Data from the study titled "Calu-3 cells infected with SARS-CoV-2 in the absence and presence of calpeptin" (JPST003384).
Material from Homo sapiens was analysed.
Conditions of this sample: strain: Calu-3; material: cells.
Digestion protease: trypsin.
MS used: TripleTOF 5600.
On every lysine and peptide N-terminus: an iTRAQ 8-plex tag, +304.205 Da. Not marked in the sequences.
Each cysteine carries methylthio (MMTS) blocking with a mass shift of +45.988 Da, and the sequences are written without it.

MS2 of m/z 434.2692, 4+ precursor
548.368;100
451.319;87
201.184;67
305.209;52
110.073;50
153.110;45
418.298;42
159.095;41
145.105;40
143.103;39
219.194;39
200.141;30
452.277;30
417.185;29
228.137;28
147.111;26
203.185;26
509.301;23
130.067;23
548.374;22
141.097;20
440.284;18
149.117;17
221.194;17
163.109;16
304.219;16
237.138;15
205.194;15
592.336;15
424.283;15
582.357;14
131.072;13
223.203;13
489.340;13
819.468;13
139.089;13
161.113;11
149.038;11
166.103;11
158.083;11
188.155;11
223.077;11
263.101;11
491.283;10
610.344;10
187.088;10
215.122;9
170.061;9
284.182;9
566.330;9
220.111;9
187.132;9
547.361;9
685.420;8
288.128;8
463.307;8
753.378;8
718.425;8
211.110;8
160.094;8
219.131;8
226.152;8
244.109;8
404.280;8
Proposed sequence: FGTINIVHPK - near certain, 99%
Modifications: only the fixed ones
Molecular formula: C67[13C]14H132N20[15N]2O19
Precursor mass error: +1.6 ppm
Intensity explained: 33%
Bond coverage: 6 of 9
Species: Homo sapiens
Stretches of unproven order: I4-V7
Peak assignments: 110.073 [immonium H] | 305.209 [intact tag] | 424.283 [a1+] | 440.284 [INIV internal] | 451.319 [y1+] | 452.277 [b1+] | 491.283 [b2-H2O+] | 509.301 [b2+] | 548.368 [y2+] | 582.357 [a3+] | 592.336 [b3-H2O+] | 610.344 [b3+] | 685.420 [y3+] | 819.468 [b5-H2O+]